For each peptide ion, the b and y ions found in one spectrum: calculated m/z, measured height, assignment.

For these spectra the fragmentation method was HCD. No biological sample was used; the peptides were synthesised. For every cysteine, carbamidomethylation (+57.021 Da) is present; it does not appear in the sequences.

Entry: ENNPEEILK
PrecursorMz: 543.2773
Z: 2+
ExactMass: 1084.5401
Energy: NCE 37
mz: [728.419, 147.113, 364.713, 260.197, 244.093, 502.324, 631.366, 373.281, 842.462, 358.136, 956.505]
intensity: [100, 52, 42, 41, 31, 27, 26, 23, 17, 5, 2]
ann: ["y_6", "y_1", "y_6(2+)", "y_2", "b_2", "y_4", "y_5", "y_3", "y_7", "b_3", "y_8"]

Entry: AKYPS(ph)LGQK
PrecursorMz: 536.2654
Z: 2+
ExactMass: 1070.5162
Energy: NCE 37
mz: [200.139, 363.203, 147.113, 445.277, 332.193, 275.171, 709.328, 872.391, 355.168]
intensity: [100, 54, 44, 32, 21, 9, 9, 7, 6]
ann: ["b_2", "b_3", "y_1", "y_4", "y_3", "y_2", "y_6", "y_7", "y_6(2+)"]

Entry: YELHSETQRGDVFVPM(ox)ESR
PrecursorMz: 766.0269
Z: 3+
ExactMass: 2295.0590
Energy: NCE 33
mz: [877.412, 293.113, 945.942, 635.282, 262.151, 658.797, 833.896, 1002.484, 543.256, 781.865, 708.331, 831.400, 318.145, 769.375, 980.487, 175.119, 881.419, 734.350, 630.288, 718.851, 1067.005, 406.197, 572.773, 759.331, 1152.535, 1661.792, 391.194, 601.283, 654.822, 860.378, 1316.587]
intensity: [100, 69, 42, 38, 33, 22, 22, 22, 20, 20, 18, 14, 11, 11, 9, 8, 8, 7, 5, 5, 5, 3, 3, 3, 2, 2, 1, 1, 1, 1, 1]
ann: ["y_15(2+)", "b_2", "y_16(2+)", "y_5", "y_2", "b_11(2+)", "y_14(2+)", "y_17(2+)", "b_4", "b_13(2+)", "b_12(2+)", "b_14(2+)", "y_5(2+)", "y_13(2+)", "y_8", "y_1", "y_7", "y_6", "b_5", "y_12(2+)", "y_18(2+)", "b_3", "b_9(2+)", "b_6", "y_10", "b_14", "y_3", "b_10(2+)", "y_11(2+)", "b_7", "b_11"]

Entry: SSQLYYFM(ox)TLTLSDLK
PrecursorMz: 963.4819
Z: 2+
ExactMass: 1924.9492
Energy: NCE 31
mz: [303.130, 416.214, 1347.687, 1184.623, 676.388, 462.256, 260.197, 890.519, 575.340, 1037.555, 1510.750, 579.277, 789.472, 375.224, 147.113, 175.071, 742.341, 889.409]
intensity: [100, 99, 69, 67, 64, 49, 42, 39, 34, 34, 33, 30, 26, 19, 18, 5, 5, 5]
ann: ["b_3", "b_4", "y_11", "y_10", "y_6", "y_4", "y_2", "y_8", "y_5", "y_9", "y_12", "b_5", "y_7", "y_3", "y_1", "b_2", "b_6", "b_7"]

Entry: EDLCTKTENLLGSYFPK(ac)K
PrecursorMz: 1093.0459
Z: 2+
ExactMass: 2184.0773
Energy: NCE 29
mz: [414.271, 868.456, 561.340, 317.218, 1438.758, 981.540, 971.011, 245.077, 1337.710, 358.161, 811.435, 518.192, 1094.625, 1208.667, 1566.853, 1771.821, 147.113, 619.239, 724.403, 848.382]
intensity: [100, 18, 14, 12, 12, 10, 9, 6, 6, 4, 4, 3, 3, 3, 3, 3, 2, 2, 2, 2]
ann: ["y_3", "y_7", "y_4", "y_2", "y_12", "y_8", "y_16(2+)", "b_2", "y_11", "b_3", "y_6", "b_4", "y_9", "y_10", "y_13", "b_15", "y_1", "b_5", "y_5", "b_7"]

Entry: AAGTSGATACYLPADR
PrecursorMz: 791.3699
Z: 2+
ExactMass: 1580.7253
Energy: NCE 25
mz: [458.236, 1066.499, 894.414, 965.451, 1194.557, 1281.589, 571.320, 734.383, 301.151, 1137.536, 1124.504, 720.333, 175.119, 516.241, 617.289, 388.183, 688.326, 143.081, 200.103, 361.183, 445.204, 641.298, 691.822, 755.851, 1011.420, 290.146, 848.357, 1439.658]
intensity: [100, 37, 31, 30, 23, 20, 19, 14, 11, 11, 10, 8, 7, 7, 6, 5, 5, 4, 4, 3, 3, 3, 3, 3, 3, 2, 2, 2]
ann: ["y_4", "y_9", "y_7", "y_8", "y_11", "y_12", "y_5", "y_6", "b_4", "y_10", "b_12", "y_14(2+)", "y_1", "b_7", "b_8", "b_5", "b_9", "b_2", "b_3", "y_3", "b_6", "y_12(2+)", "y_13(2+)", "y_15(2+)", "b_11", "y_2", "b_10", "y_14"]

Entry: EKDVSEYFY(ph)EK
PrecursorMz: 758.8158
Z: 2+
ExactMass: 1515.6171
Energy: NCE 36
mz: [519.185, 666.253, 1045.391, 829.317, 373.172, 258.145, 147.113, 1259.487, 276.155, 1144.460, 958.359, 694.294, 472.240, 1241.476, 851.378]
intensity: [100, 71, 61, 58, 41, 39, 21, 20, 17, 16, 12, 5, 4, 2, 1]
ann: ["y_3", "y_4", "y_7", "y_5", "b_3", "b_2", "y_1", "y_9", "y_2", "y_8", "y_6", "y_10(2+)", "b_4", "b_9", "b_7"]